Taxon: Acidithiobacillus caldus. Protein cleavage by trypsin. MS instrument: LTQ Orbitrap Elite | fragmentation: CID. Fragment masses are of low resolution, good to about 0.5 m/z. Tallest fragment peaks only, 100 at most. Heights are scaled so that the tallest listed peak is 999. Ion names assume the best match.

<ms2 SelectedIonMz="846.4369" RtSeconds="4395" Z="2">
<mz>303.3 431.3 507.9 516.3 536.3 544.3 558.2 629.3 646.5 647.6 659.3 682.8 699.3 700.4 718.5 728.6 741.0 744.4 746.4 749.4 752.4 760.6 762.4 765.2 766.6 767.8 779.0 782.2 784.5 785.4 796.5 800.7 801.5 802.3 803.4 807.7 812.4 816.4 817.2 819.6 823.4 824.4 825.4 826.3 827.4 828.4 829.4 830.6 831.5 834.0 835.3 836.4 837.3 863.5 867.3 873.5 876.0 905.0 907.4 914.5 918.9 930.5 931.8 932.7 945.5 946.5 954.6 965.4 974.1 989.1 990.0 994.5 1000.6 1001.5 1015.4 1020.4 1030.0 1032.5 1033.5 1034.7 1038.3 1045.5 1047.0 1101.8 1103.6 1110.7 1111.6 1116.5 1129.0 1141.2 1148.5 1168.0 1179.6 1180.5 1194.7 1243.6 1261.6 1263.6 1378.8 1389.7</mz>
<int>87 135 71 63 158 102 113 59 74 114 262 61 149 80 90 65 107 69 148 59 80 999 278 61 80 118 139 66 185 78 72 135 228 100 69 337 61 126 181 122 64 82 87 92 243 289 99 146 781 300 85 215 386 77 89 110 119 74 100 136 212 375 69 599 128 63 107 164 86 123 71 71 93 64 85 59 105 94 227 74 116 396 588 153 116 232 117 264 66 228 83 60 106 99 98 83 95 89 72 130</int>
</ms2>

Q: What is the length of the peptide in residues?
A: Its length is 16 residues.

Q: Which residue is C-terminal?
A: R, that is, arginine.

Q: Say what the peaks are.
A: 303.3 y3, 431.3 y4, 544.3 y5, 659.3 y6, 760.6 y7, 873.5 y8, 930.5 y9, 1045.5 y10, 1116.5 y11, 1263.6 y12, 1378.8 y13, 746.4 y14^2, 762.4 b7, 1033.5 b10, 1148.5 b11, 1261.6 b12, 1389.7 b13, 558.2 b5-18, 629.3 b6-18, 744.4 b7-18, 801.5 b8-18, 914.5 b9-18, 1015.4 b10-18, 1243.6 b12-18, 837.3 p-18^2, 802.3 b8-18 iso1, 1034.7 b10 iso1

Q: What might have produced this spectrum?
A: SILDFADGLTDLQAGR [0.99]

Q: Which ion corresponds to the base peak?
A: The peak at m/z 760.6 belongs to y7, i.e. the last 7 residues (TDLQAGR), charge 1+.